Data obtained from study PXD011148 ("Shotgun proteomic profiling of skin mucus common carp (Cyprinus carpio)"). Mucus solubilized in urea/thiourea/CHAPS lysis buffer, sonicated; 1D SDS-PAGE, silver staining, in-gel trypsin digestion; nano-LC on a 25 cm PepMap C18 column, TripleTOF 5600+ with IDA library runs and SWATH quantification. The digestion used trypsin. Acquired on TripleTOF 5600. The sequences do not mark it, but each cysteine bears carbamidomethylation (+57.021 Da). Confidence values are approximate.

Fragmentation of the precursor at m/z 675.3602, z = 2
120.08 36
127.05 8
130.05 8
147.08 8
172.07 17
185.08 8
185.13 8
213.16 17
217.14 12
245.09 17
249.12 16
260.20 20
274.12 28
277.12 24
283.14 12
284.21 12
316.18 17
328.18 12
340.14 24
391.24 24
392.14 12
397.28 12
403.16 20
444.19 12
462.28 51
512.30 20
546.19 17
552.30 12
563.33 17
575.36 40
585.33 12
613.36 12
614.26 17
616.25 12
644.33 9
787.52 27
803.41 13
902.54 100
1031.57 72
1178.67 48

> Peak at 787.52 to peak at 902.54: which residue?
The match is aspartate (D): gap 115.02, residue mass 115.03.

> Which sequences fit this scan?
* GNFEDLVLAMLK (near certain)

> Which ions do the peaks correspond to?
185.13: internal LA
213.16: internal LV
260.20: y2
277.12: internal FE
391.24: y3
397.28: internal LVLA
462.28: y4
546.19: b5-NH3
575.36: y5
787.52: y7
902.54: y8
1031.57: y9
1178.67: y10

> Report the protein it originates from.
Annexin (A0A8C2AI80), residues 260 to 271 (not unique: other genes encoding it, 5).